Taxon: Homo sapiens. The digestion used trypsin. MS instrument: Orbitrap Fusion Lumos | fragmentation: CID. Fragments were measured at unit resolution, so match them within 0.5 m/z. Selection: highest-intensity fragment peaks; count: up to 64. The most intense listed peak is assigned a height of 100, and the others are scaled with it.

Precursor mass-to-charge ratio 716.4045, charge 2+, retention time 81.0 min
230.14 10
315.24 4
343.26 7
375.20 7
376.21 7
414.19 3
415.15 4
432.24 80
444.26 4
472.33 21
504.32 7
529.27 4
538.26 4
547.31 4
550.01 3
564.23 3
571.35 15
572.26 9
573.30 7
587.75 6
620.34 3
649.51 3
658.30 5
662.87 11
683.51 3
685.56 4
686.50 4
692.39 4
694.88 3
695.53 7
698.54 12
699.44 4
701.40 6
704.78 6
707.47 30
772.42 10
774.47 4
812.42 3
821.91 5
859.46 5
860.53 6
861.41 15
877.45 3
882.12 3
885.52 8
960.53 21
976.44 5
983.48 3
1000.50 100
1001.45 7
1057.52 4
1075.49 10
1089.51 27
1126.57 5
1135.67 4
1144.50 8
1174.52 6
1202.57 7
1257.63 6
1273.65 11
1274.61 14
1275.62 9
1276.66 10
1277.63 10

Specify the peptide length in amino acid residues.
Number of residues: 11.

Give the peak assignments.
b7 = 1000.50 | y4 = 432.24 | parent-18^2 = 707.47 | y10 = 1089.51 | b2 = 472.33 | y9 = 960.53 | b3 = 571.35 | y8 = 861.41 | b5 = 772.42 | b6 = 885.52 | b9 = 1144.50 | b1 = 343.26 | y3 = 375.20 | b7+i = 1001.45 | b10 = 1257.63 | b4 = 658.30 | b9-18 = 1126.57 | y7 = 774.47 | a1 = 315.24 | y5 = 547.31 | a2 = 444.26 | y5-18 = 529.27 | b8 = 1057.52 | y4-17 = 415.15 | b7-17 = 983.48 | y4-18 = 414.19

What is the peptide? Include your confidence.
[TMT6plex]-IEVSNLDGSLR
Assignment confidence: very high, 99%

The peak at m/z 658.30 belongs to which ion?
The annotation at m/z 658.30 is b4, which stands for the first 4 residues (IEVS), charge 1+.

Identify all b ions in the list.
b1, b2, b3, b4, b5, b6, b7, b8, b9 and b10.